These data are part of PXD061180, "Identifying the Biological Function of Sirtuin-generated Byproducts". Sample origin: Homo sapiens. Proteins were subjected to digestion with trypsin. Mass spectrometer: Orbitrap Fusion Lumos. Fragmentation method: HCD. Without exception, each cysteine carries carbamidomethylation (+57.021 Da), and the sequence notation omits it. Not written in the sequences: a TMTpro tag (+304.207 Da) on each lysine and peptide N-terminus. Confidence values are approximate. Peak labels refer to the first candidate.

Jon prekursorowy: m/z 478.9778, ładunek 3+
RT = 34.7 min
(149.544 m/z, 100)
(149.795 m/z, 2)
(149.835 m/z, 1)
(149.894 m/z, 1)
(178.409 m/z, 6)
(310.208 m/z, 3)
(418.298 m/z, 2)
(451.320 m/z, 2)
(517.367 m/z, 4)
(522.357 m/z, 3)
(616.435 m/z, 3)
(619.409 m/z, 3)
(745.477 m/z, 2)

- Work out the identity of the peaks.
  b2 (517.367), y2 (522.357), b3 (616.435), y3 (619.409), y3++ (310.208), y1 (451.320), b4 (745.477), b1 (418.298)

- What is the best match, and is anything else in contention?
  IVVEAPAK
Confidence in the match: high, 99%

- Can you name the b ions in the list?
  b1, b2, b3 and b4.

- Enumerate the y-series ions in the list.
  y1, y2 and y3.